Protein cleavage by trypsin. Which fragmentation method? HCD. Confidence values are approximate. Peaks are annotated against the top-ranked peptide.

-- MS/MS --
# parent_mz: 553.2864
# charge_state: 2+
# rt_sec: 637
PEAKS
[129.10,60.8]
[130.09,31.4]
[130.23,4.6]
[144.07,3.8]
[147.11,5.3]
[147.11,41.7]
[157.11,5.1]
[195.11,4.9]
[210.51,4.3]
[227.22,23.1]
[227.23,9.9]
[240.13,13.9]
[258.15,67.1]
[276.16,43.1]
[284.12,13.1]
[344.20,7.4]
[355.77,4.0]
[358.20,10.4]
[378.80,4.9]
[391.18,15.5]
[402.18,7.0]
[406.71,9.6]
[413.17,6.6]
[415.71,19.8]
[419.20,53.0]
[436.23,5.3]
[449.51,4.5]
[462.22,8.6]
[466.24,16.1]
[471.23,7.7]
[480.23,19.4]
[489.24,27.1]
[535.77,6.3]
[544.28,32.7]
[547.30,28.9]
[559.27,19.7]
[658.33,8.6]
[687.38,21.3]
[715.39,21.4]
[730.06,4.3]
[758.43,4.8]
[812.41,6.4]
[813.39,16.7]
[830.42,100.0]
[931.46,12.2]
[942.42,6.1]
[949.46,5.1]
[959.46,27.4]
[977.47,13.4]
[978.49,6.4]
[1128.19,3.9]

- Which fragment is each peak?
  y1 +K 147.11, y2 +E 276.16, y3 +D 391.18, y4 +A 462.22, y5 +P 559.27, y8 +FDK 949.46, b3 +RFD 419.20, b4 +K 547.30, b6 +PA 715.39, b6(2+) 358.20, b7 +D 830.42, b7(2+) 415.71, b8 +E 959.46, b8(2+) 480.23, y1-H2O 129.10, y1-NH3 130.09, y2-H2O 258.15, y8-H2O 931.46, y8-H2O(2+) 466.24, b3-NH3 402.18, b7-H2O 812.41, b7-NH3 813.39, b7-H2O(2+) 406.71, b8-NH3 942.42, b8-H2O(2+) 471.23, p-H2O(2+) 544.28, internal PAD 284.12, internal PADE 413.17

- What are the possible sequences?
  RFDKPADEK
Match confidence: 0.99
Also possible: none found

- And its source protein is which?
  SERPINE1 mRNA-binding protein 1 isoform X1 (serbp1b, E7EYQ0), residues 128 to 136 (not unique: other genes encoding it, 1).

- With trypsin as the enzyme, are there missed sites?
  Yes, 1: after R1.

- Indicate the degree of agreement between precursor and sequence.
  By calculation the m/z is 553.2855, which means an error of +1.7 ppm.

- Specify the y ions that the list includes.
  y1, y2, y3, y4, y5 and y8.